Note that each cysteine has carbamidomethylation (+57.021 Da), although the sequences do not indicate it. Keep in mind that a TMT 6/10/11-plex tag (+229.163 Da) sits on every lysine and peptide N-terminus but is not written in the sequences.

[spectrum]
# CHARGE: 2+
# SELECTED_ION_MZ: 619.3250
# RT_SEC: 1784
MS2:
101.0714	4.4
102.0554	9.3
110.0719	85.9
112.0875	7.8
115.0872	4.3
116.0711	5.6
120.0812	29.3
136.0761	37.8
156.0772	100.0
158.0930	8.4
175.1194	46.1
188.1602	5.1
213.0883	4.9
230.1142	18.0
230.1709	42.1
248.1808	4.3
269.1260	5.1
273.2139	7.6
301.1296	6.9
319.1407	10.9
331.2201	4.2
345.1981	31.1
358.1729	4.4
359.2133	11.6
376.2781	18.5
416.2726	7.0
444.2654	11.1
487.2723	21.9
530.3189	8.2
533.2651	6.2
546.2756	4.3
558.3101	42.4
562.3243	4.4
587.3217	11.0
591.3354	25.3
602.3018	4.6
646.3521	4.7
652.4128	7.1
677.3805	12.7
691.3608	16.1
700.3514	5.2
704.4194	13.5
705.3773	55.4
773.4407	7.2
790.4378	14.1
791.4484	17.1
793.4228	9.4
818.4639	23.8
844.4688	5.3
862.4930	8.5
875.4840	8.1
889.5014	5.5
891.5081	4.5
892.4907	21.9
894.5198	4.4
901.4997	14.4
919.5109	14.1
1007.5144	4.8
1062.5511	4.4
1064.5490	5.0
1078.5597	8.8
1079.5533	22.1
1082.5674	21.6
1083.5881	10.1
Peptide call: EQAFLTYH (99%)
Cleavages seen: 7 of 7; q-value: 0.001; Observed mass: 1236.635 Da; Order taken from the database: none
Assigned peaks: y(1) at 156.0772, y(2) at 319.1407, b(1) at 359.2133, b(2) at 487.2723, b(3) at 558.3101, b(4) at 705.3773, b(5) at 818.4639, b(6) at 919.5109, b(7) at 1082.5674, y(2)-H2O at 301.1296, b(6)-H2O at 901.4997, a(1) at 331.2201, a(3) at 530.3189, a(4) at 677.3805, Q immonium at 101.0714, E immonium at 102.0554, H immonium at 110.0719, F immonium at 120.0812, Y immonium at 136.0761, whole tag at 230.1709

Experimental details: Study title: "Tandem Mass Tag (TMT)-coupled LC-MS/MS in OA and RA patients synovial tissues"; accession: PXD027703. The sample is from Homo sapiens. Sample details: run type: fraction series; material: synovial tissue; mixed groups: rheumatoid arthritis pools and osteoarthritis pools; extract: high pH reversed-phase peptide fraction. Digest: trypsin. Note that the data were acquired on Q Exactive with HCD fragmentation.